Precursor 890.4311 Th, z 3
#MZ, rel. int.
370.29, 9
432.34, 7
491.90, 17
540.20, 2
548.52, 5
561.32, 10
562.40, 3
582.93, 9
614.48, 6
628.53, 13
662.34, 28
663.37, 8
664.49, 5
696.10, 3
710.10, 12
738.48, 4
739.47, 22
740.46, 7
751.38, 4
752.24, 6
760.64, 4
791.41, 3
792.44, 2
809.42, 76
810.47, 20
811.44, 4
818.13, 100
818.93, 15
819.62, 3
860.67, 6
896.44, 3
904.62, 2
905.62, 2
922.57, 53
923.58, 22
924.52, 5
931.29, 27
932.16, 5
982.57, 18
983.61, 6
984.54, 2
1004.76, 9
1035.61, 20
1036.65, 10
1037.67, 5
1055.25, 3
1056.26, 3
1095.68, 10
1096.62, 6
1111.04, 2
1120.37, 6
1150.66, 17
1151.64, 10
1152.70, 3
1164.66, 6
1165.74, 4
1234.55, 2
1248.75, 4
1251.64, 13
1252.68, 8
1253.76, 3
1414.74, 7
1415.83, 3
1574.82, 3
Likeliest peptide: [iTRAQ8plex]-RYDQDLC[Carbamidomethyl]YTDILFTEQER
P(correct): 99%
Calculated monoisotopic mass: 2668.2746 Da
Precursor error: -1.2 ppm
Intensity explained: 83%
Bonds covered: 12 of 17
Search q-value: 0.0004
Fragment ions:
b10 2+	818.13
y6	809.42
y7	922.57
y5	662.34
b12 2+	931.29
b3	739.47
y7 13C	923.58
y6 13C	810.47
y8	1035.61
b5	982.57
y9	1150.66
b5 2+	491.90
y10	1251.64
b7 2+	628.53
b8 2+	710.10
b6	1095.68
y8 13C	1036.65
y4	561.32
y9 13C	1151.64
b13 2+	1004.76
b3 2+	370.29
y5 13C	663.37
y10 13C	1252.68
y11	1414.74
y3	432.34
b3 13C	740.46
b5 13C	983.61
b6 13C	1096.62
b6 2+	548.52
b9 2+	760.64
b9-H2O 2+	751.38
y11 13C	1415.83
y12	1574.82
y4 13C	562.40
b14 2+	1055.25
y6-H2O	791.41

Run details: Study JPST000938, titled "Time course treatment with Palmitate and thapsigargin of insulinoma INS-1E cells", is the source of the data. Biological source: Rattus rattus. Experimental condition: material: INS-1E insulinoma cells; strain: INS-1E. For digestion, trypsin was used. Instrument: LTQ Orbitrap Velos; fragmentation: CID. Expect fragment mass errors of up to 0.5 m/z.